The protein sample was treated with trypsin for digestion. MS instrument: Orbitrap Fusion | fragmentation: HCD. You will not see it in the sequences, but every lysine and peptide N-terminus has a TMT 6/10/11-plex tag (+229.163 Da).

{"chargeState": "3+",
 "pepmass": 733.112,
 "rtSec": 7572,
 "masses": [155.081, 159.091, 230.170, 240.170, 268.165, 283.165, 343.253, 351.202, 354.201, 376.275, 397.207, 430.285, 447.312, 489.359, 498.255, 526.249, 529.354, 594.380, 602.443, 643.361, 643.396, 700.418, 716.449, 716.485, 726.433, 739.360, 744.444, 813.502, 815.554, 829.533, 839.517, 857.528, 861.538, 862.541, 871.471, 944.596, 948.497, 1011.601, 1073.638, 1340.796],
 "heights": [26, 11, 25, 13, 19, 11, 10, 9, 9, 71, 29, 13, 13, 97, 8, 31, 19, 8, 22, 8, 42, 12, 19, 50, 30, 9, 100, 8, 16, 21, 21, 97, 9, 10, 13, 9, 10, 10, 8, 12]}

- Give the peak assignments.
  {"y1": 376.275, "y2": 489.359, "y3": 602.443, "y4": 716.485, "y5": 815.554, "y6": 944.596, "y7": 1073.638, "y10": 1340.796, "b1": 343.253, "b2": 430.285, "b3": 529.354, "b4": 643.396, "b5": 744.444, "b6": 857.528, "b8": 1011.601, "b5-H2O": 726.433, "b6-H2O": 839.517, "a5": 716.449, "a6": 829.533, "PG internal": 155.081, "IPG internal": 268.165, "PGIE internal": 397.207, "PGIEE internal": 526.249, "tag ion": 230.170}

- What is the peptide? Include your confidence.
  LSVNTIPGIEEVNIIK [99%]

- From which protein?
  Transcription factor BTF3 (bic, Q9U9Q7), residues 46 to 61.

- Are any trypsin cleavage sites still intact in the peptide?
  The peptide contains none.